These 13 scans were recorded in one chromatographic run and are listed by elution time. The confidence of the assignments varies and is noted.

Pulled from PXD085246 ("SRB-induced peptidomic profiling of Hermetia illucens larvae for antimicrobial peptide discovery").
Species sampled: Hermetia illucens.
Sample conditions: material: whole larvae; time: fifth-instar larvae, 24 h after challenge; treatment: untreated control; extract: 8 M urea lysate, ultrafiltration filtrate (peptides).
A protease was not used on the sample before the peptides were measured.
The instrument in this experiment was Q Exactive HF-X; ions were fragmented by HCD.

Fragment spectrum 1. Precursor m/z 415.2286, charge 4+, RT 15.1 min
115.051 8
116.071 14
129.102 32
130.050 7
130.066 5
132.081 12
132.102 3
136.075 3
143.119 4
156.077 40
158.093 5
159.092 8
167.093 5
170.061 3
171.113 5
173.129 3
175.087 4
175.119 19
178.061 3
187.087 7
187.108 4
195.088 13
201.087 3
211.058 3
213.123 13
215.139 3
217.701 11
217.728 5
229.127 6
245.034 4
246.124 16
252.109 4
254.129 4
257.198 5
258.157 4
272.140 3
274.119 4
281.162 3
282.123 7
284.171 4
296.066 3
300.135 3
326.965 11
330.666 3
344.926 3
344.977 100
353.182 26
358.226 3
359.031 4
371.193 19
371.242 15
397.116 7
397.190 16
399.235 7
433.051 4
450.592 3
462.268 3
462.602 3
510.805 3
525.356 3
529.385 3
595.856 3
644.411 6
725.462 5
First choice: SWGHGIASHSLIKKH
Certainty: 0.99
Fragment ions: {"156.077": "y1", "284.171": "y2", "525.356": "y4", "725.462": "y6", "510.805": "y9²⁺", "595.856": "y11²⁺", "462.268": "y13³⁺", "274.119": "b2", "246.124": "a2", "159.092": "Imm-W", "462.602": "y13³⁺+i"}

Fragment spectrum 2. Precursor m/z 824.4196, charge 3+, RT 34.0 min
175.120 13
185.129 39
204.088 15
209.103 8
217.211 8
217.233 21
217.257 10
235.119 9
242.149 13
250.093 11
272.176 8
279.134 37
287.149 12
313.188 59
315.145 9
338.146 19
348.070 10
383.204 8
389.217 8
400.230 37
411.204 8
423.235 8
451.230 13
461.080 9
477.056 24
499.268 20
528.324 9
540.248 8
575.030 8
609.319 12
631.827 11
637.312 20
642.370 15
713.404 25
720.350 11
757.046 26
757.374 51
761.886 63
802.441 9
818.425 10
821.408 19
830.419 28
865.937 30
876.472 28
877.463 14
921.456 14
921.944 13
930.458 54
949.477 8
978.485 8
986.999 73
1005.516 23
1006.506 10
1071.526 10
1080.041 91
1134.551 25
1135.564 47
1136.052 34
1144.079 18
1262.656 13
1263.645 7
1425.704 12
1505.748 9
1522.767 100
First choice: ALQWIEAHPYKEEYANKPQR
Certainty: 0.99
Fragment ions: {"175.120": "y1", "400.230": "y3", "528.324": "y4", "642.370": "y5", "713.404": "y6", "876.472": "y7", "1005.516": "y8", "1134.551": "y9", "1262.656": "y10", "631.827": "y10²⁺", "1425.704": "y11", "1522.767": "y12", "761.886": "y12²⁺", "830.419": "y13²⁺", "865.937": "y14²⁺", "930.458": "y15²⁺", "986.999": "y16²⁺", "1080.041": "y17²⁺", "1144.079": "y18²⁺", "185.129": "b2", "313.188": "b3", "499.268": "b4", "383.204": "y3-NH3", "1505.748": "y12-NH3", "821.408": "y13-H2O²⁺", "921.456": "y15-H2O²⁺", "921.944": "y15-NH3²⁺", "978.485": "y16-NH3²⁺", "1071.526": "y17-NH3²⁺", "1135.564": "y18-NH3²⁺", "818.425": "prec-H2O³⁺", "209.103": "internal AH", "235.119": "internal HP", "242.149": "internal LQ", "287.149": "internal QW-CO", "315.145": "internal QW", "338.146": "internal EAH", "389.217": "internal PYK", "451.230": "internal IEAH"}

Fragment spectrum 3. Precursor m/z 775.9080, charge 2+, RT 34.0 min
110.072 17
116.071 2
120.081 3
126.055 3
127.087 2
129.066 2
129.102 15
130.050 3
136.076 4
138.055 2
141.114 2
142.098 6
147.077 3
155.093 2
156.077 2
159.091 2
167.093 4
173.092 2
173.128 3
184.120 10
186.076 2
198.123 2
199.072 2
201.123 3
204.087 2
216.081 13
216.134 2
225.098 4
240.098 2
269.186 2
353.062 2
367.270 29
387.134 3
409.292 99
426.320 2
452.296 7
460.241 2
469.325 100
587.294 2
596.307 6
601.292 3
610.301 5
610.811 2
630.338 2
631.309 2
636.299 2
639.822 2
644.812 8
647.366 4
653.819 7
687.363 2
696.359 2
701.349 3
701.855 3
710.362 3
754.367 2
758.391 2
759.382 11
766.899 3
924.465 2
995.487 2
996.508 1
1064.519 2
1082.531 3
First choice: KSASWGHGIASHSLI
Certainty: 0.99
Fragment ions: {"216.134": "b2", "754.367": "b7", "924.465": "b9", "995.487": "b10", "1082.531": "b11", "610.301": "b12²⁺", "653.819": "b13²⁺", "710.362": "b14²⁺", "198.123": "b2-H2O", "1064.519": "b11-H2O", "601.292": "b12-H2O²⁺", "644.812": "b13-H2O²⁺", "701.349": "b14-H2O²⁺", "701.855": "b14-NH3²⁺", "766.899": "prec-H2O²⁺", "110.072": "Imm-H", "159.091": "Imm-W"}

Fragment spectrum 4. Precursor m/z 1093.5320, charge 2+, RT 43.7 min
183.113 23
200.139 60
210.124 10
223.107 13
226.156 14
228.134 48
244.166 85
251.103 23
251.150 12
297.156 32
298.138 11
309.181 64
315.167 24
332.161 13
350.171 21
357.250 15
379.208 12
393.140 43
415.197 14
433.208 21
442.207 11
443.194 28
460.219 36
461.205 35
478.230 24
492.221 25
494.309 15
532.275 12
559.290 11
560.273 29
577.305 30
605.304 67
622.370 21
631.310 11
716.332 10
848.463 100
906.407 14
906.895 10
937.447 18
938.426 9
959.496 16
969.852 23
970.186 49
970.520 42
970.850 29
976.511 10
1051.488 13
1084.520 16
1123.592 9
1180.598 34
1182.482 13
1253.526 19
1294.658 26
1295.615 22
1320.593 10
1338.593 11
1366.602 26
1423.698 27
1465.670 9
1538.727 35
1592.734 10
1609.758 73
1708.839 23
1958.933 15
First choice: QVSYVADENGFQPEGAHIPK
Certainty: 0.99
Fragment ions: {"244.166": "y2", "357.250": "y3", "494.309": "y4", "622.370": "y6", "848.463": "y8", "1123.592": "y10", "1294.658": "y12", "1423.698": "y13", "1538.727": "y14", "1609.758": "y15", "1708.839": "y16", "1958.933": "y18", "228.134": "b2", "315.167": "b3", "478.230": "b4", "1338.593": "b12", "226.156": "y2-H2O", "959.496": "y9-NH3", "1592.734": "y15-NH3", "210.124": "b2-H2O", "297.156": "b3-H2O", "298.138": "b3-NH3", "460.219": "b4-H2O", "461.205": "b4-NH3", "559.290": "b5-H2O", "560.273": "b5-NH3", "631.310": "b6-NH3", "1320.593": "b12-H2O", "906.407": "b17-H2O²⁺", "906.895": "b17-NH3²⁺", "200.139": "a2", "1084.520": "prec-H2O²⁺", "223.107": "internal SY-CO", "251.103": "internal SY", "251.150": "internal HI", "332.161": "internal VSY-H2O", "350.171": "internal VSY", "379.208": "internal GAHI", "492.221": "internal PEGAH", "605.304": "internal PEGAHI"}

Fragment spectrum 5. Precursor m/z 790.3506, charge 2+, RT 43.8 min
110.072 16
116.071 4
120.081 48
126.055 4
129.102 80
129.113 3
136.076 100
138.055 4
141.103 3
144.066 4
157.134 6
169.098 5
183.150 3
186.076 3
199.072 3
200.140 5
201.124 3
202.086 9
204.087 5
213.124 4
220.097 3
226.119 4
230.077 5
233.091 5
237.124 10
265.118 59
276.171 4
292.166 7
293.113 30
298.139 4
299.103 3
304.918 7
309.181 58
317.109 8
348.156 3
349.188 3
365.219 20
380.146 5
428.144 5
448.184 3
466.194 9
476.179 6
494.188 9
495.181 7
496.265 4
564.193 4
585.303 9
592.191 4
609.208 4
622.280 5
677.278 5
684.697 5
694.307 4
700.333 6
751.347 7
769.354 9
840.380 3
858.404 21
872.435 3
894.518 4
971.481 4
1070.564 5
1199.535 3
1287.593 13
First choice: YESDNIGTDGYKFA
Certainty: 0.99
Fragment ions: {"237.124": "y2", "365.219": "y3", "585.303": "y5", "700.333": "y6", "858.404": "y8", "971.481": "y9", "1287.593": "y12", "293.113": "b2", "380.146": "b3", "495.181": "b4", "609.208": "b5", "840.380": "y8-H2O", "592.191": "b5-NH3", "265.118": "a2", "230.077": "internal DN", "276.171": "internal KF", "292.166": "internal YK", "317.109": "internal SDN", "349.188": "internal GYK", "120.081": "Imm-F", "136.076": "Imm-Y"}

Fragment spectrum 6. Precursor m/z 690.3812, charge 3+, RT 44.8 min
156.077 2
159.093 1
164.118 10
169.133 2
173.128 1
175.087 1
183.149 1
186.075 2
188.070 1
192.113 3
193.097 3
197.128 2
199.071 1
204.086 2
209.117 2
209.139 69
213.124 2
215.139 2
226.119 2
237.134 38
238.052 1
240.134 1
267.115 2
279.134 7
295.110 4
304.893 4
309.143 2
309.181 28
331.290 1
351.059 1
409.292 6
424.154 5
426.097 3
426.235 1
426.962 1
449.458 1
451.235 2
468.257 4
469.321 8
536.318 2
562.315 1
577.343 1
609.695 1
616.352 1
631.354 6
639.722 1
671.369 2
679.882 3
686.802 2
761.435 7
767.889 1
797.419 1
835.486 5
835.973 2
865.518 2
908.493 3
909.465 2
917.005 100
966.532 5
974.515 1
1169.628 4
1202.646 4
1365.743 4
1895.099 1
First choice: HVPVDRPVPVQVDRPVPY
Certainty: 0.90
Fragment ions: {"279.134": "y2", "631.354": "y5", "1169.628": "y10", "1365.743": "y12", "761.435": "y13²⁺", "917.005": "y16²⁺", "966.532": "y17²⁺", "237.134": "b2", "908.493": "y16-NH3²⁺", "209.139": "a2", "169.133": "internal VP-CO", "197.128": "internal VP", "468.257": "internal PVDR"}

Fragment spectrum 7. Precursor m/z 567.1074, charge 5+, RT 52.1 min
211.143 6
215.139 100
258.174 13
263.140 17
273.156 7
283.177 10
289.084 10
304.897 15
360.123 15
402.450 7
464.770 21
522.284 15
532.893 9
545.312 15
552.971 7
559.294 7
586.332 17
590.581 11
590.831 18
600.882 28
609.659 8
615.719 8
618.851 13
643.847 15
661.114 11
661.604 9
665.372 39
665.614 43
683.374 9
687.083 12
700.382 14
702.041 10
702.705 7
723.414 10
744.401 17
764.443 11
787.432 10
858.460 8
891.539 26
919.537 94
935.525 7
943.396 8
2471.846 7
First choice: (+42.01)-MDAIKKKMQGMKIDKDNALDRALR
Certainty: 0.90
Fragment ions: {"258.174": "y4²⁺", "464.770": "y8²⁺", "522.284": "y9²⁺", "586.332": "y10²⁺", "643.847": "y11²⁺", "700.382": "y12²⁺", "764.443": "y13²⁺", "858.460": "y15²⁺", "744.401": "y19³⁺", "289.084": "b2", "360.123": "b3"}

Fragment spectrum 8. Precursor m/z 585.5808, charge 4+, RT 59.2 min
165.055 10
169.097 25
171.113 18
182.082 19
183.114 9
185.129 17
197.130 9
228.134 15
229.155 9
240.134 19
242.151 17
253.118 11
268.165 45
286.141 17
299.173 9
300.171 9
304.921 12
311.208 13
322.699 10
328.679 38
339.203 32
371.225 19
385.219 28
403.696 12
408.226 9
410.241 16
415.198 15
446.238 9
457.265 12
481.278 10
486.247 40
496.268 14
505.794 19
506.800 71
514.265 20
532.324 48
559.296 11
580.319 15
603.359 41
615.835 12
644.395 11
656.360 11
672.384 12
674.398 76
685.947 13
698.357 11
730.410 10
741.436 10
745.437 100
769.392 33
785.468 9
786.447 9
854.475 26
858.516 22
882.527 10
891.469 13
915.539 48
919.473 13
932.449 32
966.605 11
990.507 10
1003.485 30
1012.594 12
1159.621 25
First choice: PPPGHIGLIQVAPAHGGLLHGSTL
Certainty: 0.90
Fragment ions: {"514.265": "y5", "854.475": "y9", "496.268": "y10²⁺", "1159.621": "y12", "580.319": "y12²⁺", "615.835": "y13²⁺", "486.247": "b5", "300.171": "b6²⁺", "656.360": "b7", "328.679": "b7²⁺", "385.219": "b8²⁺", "882.527": "b9", "505.794": "b10²⁺"}

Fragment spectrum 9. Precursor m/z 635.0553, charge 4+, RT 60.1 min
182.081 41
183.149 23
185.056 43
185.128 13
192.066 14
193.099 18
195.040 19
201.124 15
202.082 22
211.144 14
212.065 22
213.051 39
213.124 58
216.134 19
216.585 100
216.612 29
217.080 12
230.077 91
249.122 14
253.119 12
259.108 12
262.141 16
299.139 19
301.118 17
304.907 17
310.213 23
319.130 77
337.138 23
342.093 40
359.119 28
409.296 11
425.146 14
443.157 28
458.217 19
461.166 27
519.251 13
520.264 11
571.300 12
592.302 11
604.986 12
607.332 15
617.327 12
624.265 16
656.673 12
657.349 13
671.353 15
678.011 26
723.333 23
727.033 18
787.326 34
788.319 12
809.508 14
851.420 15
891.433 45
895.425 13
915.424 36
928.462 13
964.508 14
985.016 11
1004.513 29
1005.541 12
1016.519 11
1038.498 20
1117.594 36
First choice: DNEFGYSNRVVDLIKYM(+15.99)QSKD
Certainty: 0.90
Fragment ions: {"262.141": "y2", "624.265": "y5", "787.326": "y6", "915.424": "y7", "458.217": "y7²⁺", "571.300": "y9²⁺", "1016.519": "y17²⁺", "678.011": "y17³⁺", "727.033": "y18³⁺", "230.077": "b2", "359.119": "b3", "723.333": "y6-CH4SO", "964.508": "y8-CH4SO", "212.065": "b2-H2O", "213.051": "b2-NH3", "342.093": "b3-NH3", "202.082": "a2"}

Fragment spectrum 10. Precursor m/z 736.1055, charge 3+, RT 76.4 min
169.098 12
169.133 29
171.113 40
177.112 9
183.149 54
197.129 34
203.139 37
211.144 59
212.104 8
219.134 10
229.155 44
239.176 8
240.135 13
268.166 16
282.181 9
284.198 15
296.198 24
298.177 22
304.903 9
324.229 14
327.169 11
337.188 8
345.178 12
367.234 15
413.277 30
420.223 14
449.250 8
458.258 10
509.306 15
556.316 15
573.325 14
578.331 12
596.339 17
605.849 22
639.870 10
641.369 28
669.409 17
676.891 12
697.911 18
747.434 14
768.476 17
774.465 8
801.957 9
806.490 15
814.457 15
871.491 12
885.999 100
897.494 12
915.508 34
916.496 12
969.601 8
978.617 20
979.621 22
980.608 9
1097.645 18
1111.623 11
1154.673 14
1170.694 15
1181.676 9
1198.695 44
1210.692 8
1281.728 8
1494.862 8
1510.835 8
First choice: GLLPVARVYGATPVVAAASPLLA
Certainty: 0.90
Fragment ions: {"203.139": "y2", "413.277": "y4", "171.113": "b2", "284.198": "b3", "1097.645": "b11", "1198.695": "b12", "697.911": "b14²⁺", "1181.676": "b12-NH3", "639.870": "b13-NH3²⁺", "1170.694": "a12", "268.166": "internal PVA", "296.198": "internal PVV", "298.177": "internal TPV", "324.229": "internal LLP", "327.169": "internal GATP", "367.234": "internal PVVA", "509.306": "internal PVVAAA"}

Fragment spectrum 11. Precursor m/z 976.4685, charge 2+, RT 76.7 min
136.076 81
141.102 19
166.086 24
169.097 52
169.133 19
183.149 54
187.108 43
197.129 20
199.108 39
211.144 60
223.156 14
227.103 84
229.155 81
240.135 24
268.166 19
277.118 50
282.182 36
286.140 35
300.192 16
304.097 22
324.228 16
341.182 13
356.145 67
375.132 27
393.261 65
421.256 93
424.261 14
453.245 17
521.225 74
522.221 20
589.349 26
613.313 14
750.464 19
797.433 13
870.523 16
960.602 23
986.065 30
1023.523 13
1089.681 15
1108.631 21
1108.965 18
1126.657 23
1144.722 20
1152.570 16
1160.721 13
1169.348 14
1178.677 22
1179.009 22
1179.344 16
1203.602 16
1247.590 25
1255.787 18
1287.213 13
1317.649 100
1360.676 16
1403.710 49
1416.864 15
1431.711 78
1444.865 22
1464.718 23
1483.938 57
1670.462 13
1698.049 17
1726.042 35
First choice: LDGMAFPPRFDLAPEEF
Certainty: 0.90
Fragment ions: {"166.086": "y1", "521.225": "y4", "1317.649": "y11", "1464.718": "y12", "286.140": "b3", "1247.590": "b11", "1360.676": "b12", "1431.711": "b13", "277.118": "y2-H2O", "1403.710": "a13", "282.182": "internal LAP", "304.097": "internal DGM", "356.145": "internal PEE", "375.132": "internal DGMA", "613.313": "internal PPRFD"}

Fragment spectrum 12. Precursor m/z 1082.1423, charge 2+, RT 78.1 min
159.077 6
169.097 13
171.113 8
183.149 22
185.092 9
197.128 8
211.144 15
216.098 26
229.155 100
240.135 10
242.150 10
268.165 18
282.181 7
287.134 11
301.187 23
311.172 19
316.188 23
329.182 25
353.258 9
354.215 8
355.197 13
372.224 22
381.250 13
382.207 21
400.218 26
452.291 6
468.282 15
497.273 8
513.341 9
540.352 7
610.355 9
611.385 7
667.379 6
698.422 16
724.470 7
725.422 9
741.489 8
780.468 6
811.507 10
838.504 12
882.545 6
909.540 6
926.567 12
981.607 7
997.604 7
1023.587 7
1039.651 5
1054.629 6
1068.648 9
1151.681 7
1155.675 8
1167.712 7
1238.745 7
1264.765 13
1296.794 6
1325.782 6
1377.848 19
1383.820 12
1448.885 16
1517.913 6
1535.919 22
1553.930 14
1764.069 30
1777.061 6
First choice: SAGIAPLGLSSGLLGQKLIASPL
Certainty: 0.99
Fragment ions: {"229.155": "y2", "316.188": "y3", "741.489": "y7", "926.567": "y9", "1039.651": "y10", "1296.794": "y13", "1383.820": "y14", "1553.930": "y16", "1764.069": "y18", "882.545": "y18²⁺", "159.077": "b2", "216.098": "b3", "329.182": "b4", "400.218": "b5", "497.273": "b6", "610.355": "b7", "667.379": "b8", "780.468": "b9", "1777.061": "b19", "211.144": "y2-H2O", "909.540": "y9-NH3", "1535.919": "y16-H2O", "311.172": "b4-H2O", "382.207": "b5-H2O", "301.187": "a4", "372.224": "a5", "169.097": "internal AP", "171.113": "internal GI", "185.092": "internal SP", "242.150": "internal AGI", "268.165": "internal PLG", "282.181": "internal IAP", "381.250": "internal PLGL", "468.282": "internal PLGLS"}

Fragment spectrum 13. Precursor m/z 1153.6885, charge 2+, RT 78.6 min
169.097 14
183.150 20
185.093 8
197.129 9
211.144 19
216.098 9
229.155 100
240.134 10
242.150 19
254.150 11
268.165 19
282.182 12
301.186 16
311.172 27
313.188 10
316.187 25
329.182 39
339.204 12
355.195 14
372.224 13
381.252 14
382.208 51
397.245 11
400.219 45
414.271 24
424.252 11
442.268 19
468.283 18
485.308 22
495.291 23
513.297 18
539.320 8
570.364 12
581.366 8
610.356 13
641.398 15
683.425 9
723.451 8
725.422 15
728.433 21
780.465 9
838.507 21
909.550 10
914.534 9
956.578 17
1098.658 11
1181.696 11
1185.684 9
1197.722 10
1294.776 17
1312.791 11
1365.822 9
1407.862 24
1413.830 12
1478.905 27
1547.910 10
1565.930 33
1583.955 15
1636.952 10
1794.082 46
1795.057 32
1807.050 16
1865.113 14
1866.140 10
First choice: LSAGLAPIGLSSGLLSQKLIASPL
Certainty: 0.45
Alternatives: LSAGIAPIGLSSGLISQKLIASPL - 0.45
Leucine and isoleucine cannot be told apart here.
Fragment ions for the leading candidate: {"229.155": "y2", "316.187": "y3", "956.578": "y9", "1413.830": "y14", "1583.955": "y16", "1794.082": "y18", "1865.113": "y19", "329.182": "b4", "442.268": "b5", "513.297": "b6", "610.356": "b7", "723.451": "b8", "780.465": "b9", "1807.050": "b19", "211.144": "y2-H2O", "1565.930": "y16-H2O", "254.150": "b3-H2O", "311.172": "b4-H2O", "424.252": "b5-H2O", "495.291": "b6-H2O", "838.507": "b18-H2O²⁺", "301.186": "a4", "414.271": "a5", "485.308": "a6", "169.097": "internal AP", "185.093": "internal SP", "216.098": "internal SQ", "242.150": "internal AGL", "268.165": "internal PIG", "282.182": "internal LAP", "313.188": "internal AGLA", "339.204": "internal GLAP", "381.252": "internal PIGL", "468.283": "internal PIGLS"}